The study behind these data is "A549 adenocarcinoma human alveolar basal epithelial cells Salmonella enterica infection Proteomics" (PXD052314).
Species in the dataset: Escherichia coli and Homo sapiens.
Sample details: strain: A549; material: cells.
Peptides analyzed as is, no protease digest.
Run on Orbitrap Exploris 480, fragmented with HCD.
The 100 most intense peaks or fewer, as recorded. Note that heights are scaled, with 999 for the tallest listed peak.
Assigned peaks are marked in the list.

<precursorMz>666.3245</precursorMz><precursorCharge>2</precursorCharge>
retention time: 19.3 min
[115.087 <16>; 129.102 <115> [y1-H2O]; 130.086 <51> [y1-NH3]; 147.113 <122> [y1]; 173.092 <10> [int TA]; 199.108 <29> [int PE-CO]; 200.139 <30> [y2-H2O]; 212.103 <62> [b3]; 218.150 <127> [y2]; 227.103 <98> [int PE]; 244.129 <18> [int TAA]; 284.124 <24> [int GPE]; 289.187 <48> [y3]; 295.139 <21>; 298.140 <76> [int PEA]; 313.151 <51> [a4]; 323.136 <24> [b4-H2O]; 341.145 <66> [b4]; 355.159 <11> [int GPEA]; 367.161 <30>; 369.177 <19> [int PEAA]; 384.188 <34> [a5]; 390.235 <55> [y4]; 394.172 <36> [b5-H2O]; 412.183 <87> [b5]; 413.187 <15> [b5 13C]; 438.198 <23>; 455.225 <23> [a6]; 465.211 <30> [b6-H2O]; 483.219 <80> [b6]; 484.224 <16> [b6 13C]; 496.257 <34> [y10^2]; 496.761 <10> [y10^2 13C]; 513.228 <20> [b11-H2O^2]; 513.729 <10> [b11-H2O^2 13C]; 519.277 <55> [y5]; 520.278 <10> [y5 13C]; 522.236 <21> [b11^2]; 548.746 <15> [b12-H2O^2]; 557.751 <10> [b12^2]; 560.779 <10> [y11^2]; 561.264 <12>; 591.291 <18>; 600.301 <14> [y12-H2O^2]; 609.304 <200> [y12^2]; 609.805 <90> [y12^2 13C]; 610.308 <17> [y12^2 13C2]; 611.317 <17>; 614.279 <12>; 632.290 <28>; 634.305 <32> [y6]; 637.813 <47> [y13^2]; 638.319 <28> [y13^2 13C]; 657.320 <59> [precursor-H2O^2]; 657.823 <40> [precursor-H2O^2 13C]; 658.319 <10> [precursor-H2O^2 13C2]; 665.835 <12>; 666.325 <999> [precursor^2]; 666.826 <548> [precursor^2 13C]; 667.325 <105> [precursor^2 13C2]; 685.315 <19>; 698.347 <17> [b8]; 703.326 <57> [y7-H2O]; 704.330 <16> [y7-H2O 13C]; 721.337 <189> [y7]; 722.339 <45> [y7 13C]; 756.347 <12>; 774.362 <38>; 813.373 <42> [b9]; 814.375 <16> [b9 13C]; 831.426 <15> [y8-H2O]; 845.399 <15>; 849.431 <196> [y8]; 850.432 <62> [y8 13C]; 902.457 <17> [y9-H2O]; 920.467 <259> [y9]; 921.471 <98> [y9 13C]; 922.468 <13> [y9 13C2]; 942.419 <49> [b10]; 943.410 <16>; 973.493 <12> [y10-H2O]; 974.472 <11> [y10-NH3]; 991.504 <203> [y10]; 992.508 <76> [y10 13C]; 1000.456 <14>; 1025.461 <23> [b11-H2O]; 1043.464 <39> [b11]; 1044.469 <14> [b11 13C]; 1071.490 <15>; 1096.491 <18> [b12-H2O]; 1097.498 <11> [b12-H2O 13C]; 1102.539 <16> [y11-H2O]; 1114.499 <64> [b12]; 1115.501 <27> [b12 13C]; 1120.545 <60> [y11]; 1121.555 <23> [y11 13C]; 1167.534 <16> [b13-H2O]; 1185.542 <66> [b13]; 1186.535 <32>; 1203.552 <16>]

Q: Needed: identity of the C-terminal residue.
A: K, lysine.

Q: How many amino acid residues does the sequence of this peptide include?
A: Length: 14 residues.

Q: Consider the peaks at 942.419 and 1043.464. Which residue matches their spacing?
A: A gap of 101.045 fits threonine (T), residue mass 101.048.

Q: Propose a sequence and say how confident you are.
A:
- GGPEAAKSDETAAK (high)